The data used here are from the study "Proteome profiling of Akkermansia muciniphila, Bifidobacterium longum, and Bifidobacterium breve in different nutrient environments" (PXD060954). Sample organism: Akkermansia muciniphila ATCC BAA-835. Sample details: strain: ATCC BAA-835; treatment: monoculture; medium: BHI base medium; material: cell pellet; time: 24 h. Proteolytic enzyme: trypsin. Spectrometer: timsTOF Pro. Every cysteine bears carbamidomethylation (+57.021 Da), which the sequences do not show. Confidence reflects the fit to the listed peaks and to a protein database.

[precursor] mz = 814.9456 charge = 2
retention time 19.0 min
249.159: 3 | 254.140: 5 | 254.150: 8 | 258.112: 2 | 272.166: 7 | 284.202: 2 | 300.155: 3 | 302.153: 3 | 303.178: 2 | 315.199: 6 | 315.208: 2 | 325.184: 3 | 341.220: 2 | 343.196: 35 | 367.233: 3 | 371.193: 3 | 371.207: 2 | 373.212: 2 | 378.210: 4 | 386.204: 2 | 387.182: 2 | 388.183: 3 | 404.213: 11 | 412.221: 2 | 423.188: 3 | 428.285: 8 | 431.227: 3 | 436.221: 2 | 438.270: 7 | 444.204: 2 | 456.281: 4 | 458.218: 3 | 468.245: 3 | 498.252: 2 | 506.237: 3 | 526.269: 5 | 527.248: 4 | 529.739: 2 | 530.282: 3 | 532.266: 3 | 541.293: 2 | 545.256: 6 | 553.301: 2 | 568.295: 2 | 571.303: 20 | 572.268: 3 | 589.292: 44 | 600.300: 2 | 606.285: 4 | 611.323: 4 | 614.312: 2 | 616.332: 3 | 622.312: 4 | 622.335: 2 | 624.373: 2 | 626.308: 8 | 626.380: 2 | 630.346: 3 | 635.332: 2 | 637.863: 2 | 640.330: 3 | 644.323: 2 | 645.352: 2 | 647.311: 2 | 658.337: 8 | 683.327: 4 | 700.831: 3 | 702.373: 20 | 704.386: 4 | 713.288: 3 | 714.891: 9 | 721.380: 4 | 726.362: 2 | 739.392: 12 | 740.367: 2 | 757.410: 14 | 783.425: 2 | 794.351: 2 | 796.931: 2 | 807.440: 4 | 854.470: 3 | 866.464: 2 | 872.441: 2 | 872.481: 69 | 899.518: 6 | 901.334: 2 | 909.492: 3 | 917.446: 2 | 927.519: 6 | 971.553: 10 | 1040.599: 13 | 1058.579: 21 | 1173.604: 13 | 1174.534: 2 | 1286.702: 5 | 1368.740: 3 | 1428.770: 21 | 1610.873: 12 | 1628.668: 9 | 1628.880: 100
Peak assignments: prec at 1628.880 | y8 at 872.481 | y5 at 589.292 | b4 at 343.196 | y14 at 1428.770 | y10 at 1058.579 | b6 at 571.303 | y6 at 702.373 | b8 at 757.410 | y11 at 1173.604 | b11 at 1040.599 | b8-H2O at 739.392 | y3 at 404.213 | y9 at 971.553 | y14++ at 714.891 | b3-H2O at 254.150 | b7 at 658.337 | a5 at 428.285 | b5-H2O at 438.270 | b3 at 272.166 | b10 at 927.519 | a10 at 899.518 | y12 at 1286.702 | b5 at 456.281 | b4-H2O at 325.184 | y5-NH3 at 572.268 | b7-H2O at 640.330 | a7 at 630.346 | y4 at 532.266 | ALD internal at 300.155 | b10-H2O at 909.492 | AALD internal at 371.193 | y8-H2O at 854.470 | y3-NH3 at 387.182 | b6-H2O at 553.301 | y3-H2O at 386.204 | GLLG internal at 341.220 | y12-NH3++ at 635.332
Peptide call: ISAALDSVGLLGQQEK
Chance of being right: 0.99
Mods: none; Molecular formula: C70H121N19O25; Share of listed intensity explained: 72%; Backbone bonds with an ion: 11 of 15; Protein's organism: Akkermansia muciniphila; Observed mass: 1627.877 Da